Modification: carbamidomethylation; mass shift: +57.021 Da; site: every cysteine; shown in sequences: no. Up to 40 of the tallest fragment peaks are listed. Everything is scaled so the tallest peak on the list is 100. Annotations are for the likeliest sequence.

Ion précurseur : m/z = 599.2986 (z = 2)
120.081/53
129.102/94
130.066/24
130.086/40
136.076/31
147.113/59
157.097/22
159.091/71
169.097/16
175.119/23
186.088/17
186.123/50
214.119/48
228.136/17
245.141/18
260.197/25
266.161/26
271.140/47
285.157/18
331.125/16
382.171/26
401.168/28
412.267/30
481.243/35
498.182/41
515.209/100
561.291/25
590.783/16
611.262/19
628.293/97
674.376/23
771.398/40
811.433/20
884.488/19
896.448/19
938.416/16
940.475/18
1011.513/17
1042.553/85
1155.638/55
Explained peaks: 147.113 (y1+), 260.197 (y2+), 561.291 (y5+), 674.376 (y6+), 811.433 (y7+), 940.475 (y8+), 1011.513 (y9+), 129.102 (y1-H2O+), 130.086 (y1-NH3+), 590.783 (parent-NH3++), 159.091 (imm W)
What it could be:
- WAEHLGDELK	0.99
Modified residues: none | Calculated monoisotopic mass: 1196.5826 Da | Mass error: +0.0 ppm | Measured neutral mass: 1196.583 Da | Specificity: one end was not made by the enzyme | Stretches of unproven order: G6-E8

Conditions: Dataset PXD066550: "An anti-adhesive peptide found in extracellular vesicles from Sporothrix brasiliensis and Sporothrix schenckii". The origin of the sample is Sporothrix sp. Digestion of the proteins employed trypsin. Spectra from Orbitrap Exploris 480, fragmentation method HCD.